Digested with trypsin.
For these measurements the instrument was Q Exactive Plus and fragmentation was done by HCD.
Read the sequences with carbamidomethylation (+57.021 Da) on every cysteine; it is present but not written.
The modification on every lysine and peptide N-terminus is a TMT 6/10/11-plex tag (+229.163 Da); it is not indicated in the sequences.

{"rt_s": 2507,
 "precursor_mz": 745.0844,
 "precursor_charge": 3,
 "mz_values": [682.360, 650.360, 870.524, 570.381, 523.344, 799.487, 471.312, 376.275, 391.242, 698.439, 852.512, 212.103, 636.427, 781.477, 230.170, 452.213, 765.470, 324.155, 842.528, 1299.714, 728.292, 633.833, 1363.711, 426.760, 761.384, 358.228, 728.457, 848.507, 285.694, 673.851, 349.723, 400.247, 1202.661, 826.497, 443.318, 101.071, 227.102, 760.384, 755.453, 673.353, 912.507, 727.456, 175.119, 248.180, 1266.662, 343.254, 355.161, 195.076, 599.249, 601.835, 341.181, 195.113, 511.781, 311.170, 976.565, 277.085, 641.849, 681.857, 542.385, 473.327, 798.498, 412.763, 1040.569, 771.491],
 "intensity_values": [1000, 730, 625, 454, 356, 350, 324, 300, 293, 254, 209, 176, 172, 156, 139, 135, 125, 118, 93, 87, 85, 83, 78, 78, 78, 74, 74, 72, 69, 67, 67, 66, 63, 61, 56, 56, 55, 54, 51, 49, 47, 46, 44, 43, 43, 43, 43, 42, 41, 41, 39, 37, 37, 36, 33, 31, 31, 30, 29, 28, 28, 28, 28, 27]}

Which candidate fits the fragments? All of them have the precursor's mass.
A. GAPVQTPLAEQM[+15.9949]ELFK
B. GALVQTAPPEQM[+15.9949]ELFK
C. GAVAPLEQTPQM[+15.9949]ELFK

B. For the b and y ions, the match counts are 7 for A, 16 for B and 7 for C.

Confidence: 99%
Annotation: 682.36 -> y(9)^2+; 650.36 -> y(9)-64^2+; 870.52 -> b(7); 570.38 -> b(4); 523.34 -> y(2); 799.49 -> b(6); 471.31 -> b(3); 376.28 -> y(1); 698.44 -> b(5); 852.51 -> b(7)-18; 636.43 -> y(3); 781.48 -> b(6)-18; 230.17 -> intact tag; 452.21 -> internal PPEQ; 765.47 -> y(4); 324.16 -> internal PPE; 842.53 -> a(7); 1299.71 -> y(9)-64; 728.29 -> internal PPEQM[+15.9949]E; 633.83 -> y(8)^2+; 1363.71 -> y(9); 358.23 -> b(2); 848.51 -> y(5)-64; 673.85 -> y(9)-17^2+; 1202.66 -> y(8)-64; 443.32 -> a(3); 101.07 -> Imm-Q; 227.10 -> internal PE; 673.35 -> y(9)-18^2+; 912.51 -> y(5); 1266.66 -> y(8); 355.16 -> internal PEQ; 599.25 -> internal PPEQM[+15.9949]; 601.84 -> y(8)-64^2+; 195.11 -> internal PP; 511.78 -> y(6)-18^2+; 976.57 -> y(6)-64; 277.09 -> internal M[+15.9949]E; 542.39 -> a(4); 1040.57 -> y(6); 771.49 -> a(6)